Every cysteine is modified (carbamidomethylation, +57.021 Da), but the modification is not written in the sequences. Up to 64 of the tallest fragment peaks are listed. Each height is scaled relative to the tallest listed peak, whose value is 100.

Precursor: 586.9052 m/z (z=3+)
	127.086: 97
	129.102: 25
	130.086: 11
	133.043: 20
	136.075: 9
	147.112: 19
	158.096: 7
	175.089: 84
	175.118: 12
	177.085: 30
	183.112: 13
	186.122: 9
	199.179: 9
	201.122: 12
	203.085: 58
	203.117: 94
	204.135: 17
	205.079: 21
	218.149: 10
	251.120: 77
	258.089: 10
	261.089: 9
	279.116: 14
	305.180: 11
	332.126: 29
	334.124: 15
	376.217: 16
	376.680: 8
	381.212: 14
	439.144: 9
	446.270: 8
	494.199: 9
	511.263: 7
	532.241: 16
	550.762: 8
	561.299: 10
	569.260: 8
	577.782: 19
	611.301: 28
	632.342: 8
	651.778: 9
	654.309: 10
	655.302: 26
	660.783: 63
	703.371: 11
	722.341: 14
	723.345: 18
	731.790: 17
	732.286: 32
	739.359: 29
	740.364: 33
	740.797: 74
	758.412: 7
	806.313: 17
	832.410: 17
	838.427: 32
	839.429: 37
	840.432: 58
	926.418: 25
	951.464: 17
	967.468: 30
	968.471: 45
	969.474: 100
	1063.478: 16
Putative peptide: FMCPCHGSQYDATGK
Confidence: secure
Alternative assignments: none
Modifications: only the fixed ones; Formula: C73H107N21O24S3; Precursor error: -1.3 ppm; Explained intensity: 32%
Fragment ions:
- y1, 147.112
- y2, 204.135
- y3, 305.180
- y4, 376.217
- y6, 654.309
- y9, 926.418
- y10, 1063.478
- y10++, 532.241
- y12++, 660.783
- y13++, 740.797
- y13+++, 494.199
- y14++, 806.313
- b2, 279.116
- b3, 439.144
- y1-H2O, 129.102
- y1-NH3, 130.086
- y2-H2O, 186.122
- y12-H2O++, 651.778
- y13-H2O++, 731.790
- y13-NH3++, 732.286
- a2, 251.120
- C(cam) immonium, 133.043
- Y immonium, 136.075

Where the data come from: Sample conditions: organism: Synechococcus; treatment: cyanophage infection. The protease here was trypsin. The peptide ions were fragmented by HCD; the mass spectrometer was Q Exactive.